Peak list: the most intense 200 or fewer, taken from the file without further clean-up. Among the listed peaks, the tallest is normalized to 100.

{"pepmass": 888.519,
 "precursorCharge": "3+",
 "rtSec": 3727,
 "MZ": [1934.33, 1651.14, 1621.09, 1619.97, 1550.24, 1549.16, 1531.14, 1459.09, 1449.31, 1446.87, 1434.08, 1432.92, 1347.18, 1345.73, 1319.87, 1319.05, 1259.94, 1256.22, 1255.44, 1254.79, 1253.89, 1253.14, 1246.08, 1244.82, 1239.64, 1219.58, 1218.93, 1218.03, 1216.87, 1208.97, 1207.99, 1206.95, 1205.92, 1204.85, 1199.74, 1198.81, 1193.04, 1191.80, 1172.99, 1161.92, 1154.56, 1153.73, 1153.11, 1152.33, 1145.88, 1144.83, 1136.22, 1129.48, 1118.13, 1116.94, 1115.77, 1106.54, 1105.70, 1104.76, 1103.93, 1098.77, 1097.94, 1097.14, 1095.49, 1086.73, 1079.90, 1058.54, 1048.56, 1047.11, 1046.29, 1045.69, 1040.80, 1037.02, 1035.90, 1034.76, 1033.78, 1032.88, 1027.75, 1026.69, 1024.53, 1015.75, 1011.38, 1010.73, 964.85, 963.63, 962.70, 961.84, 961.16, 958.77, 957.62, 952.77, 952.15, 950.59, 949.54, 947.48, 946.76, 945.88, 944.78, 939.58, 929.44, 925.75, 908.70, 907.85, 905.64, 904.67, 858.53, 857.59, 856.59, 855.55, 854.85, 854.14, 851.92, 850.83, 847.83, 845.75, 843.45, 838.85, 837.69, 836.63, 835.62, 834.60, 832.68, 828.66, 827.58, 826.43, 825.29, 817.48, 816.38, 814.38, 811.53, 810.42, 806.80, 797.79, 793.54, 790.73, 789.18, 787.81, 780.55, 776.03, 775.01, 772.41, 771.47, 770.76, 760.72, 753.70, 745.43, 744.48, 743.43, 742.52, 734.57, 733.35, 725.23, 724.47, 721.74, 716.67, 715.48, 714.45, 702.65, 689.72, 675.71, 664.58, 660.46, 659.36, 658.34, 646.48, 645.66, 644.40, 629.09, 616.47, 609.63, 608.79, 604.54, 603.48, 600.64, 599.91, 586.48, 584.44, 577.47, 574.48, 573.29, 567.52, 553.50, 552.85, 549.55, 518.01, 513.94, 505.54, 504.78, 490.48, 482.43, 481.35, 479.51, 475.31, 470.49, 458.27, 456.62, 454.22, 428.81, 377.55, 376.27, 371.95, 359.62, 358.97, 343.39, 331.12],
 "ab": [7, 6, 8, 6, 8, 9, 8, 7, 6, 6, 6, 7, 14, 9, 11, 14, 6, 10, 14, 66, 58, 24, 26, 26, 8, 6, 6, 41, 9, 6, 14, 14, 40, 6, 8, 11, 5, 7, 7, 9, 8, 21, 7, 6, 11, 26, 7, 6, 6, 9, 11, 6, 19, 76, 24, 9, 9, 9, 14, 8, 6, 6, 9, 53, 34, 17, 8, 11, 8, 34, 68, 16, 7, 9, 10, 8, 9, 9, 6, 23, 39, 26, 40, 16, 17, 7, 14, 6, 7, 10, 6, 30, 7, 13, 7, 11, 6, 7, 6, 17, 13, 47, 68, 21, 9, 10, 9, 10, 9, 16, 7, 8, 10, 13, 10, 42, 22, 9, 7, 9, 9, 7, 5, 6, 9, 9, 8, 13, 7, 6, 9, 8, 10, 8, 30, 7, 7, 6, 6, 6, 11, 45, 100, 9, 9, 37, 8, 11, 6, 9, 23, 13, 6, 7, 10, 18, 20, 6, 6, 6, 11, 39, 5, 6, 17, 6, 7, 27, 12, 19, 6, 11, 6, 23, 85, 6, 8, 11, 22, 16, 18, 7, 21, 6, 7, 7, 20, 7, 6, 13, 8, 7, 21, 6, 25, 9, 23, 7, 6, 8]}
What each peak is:
- 376.27: y1 +K[TMT6plex]
- 834.60: y3 +TK[TMT6plex]
- 962.70: y4 +Q
- 1033.78: y5 +A
- 1104.76: y6 +A
- 1205.92: y7 +T
- 724.47: y9^2 +EL
- 775.01: y10^2 +T
- 1619.97: y11 +A
- 854.14: y12^2 +S
- 904.67: y13^2 +T
- 961.16: y14^2 +I
- 1010.73: y15^2 +V
- 1046.29: y16^2 +A
- 1103.93: y17^2 +D
- 458.27: b2 +[TMT6plex]-EV
- 573.29: b3 +D
- 644.40: b4 +A
- 743.43: b5 +V
- 856.59: b6 +I
- 957.62: b7 +T
- 1345.73: b11
- 780.55: b13^2 +LT
- 1015.75: y5-H2O
- 1086.73: y6-H2O
- 939.58: b7-H2O
- 549.55: b9-H2O^2
- 599.91: b10-H2O^2
- 664.58: b11-H2O^2
- 603.48: y7^2 or y13^3
- 574.48: b3 M+1
- 744.48: b5 M+1
- 835.62: y3 M+1
- 857.59: b6 M+1
- 963.63: y4 M+1
- 1034.76: y5 M+1
- 1105.70: y6 M+1
- 1206.95: y7 M+1
Proposed peptides: {"[TMT6plex]-EVDAVITSATELTAAQTK[TMT6plex]K[TMT6plex]": "99%"}
PTMs: a TMT 6/10/11-plex tag on the N-terminus, a TMT 6/10/11-plex tag on K18 and a TMT 6/10/11-plex tag on K19
Molecular formula: C108[13C]12H206N25[15N]3O38
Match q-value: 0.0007
Measured neutral mass: 2662.535 Da
Residues whose order the peaks leave open: E1-V2, T17-K18

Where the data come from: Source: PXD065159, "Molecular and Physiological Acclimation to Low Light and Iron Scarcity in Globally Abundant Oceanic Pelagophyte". The sample was taken from Pelagomonas calceolata. Conditions of this sample: strain: CCMP1756; material: cells; medium: Aquil synthetic seawater; mixed conditions: iron replete, deplete and resupply at high and low light, day and night, plus pooled reference; fraction: 3. Enzyme: trypsin. Note that the data were acquired on LTQ Orbitrap Velos with CID fragmentation. Fragment tolerance: 0.5 m/z.